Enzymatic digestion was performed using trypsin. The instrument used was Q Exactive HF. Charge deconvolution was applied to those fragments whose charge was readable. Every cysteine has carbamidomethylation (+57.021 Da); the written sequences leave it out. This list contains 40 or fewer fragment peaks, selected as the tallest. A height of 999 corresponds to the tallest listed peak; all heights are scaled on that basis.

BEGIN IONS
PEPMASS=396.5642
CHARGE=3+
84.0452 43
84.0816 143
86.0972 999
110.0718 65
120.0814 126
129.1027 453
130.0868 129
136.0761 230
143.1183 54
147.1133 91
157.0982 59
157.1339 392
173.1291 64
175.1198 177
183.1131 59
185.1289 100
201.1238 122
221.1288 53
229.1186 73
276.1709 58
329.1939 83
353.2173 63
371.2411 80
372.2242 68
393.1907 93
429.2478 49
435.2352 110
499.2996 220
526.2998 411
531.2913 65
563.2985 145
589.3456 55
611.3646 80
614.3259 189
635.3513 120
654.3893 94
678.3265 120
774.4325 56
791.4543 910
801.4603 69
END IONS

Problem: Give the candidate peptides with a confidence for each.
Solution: ALTTFKPGPGAK
ID confidence: 99%

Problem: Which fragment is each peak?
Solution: 147.1133 [y1], 372.2242 [y4], 429.2478 [y5], 526.2998 [y6], 654.3893 [y7], 801.4603 [y8], 185.1289 [b2], 129.1027 [y1-H2O], 130.0868 [y1-NH3], 201.1238 [y2-NH3], 157.1339 [a2], 276.1709 [FK internal], 84.0816 [imm. K-NH3], 86.0972 [imm. L/I], 120.0814 [imm. F]

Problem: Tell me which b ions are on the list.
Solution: b2.

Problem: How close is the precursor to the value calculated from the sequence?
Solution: Theory gives m/z 396.5643; the error is then -0.2 ppm.

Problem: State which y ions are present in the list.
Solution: y1, y4, y5, y6, y7 and y8.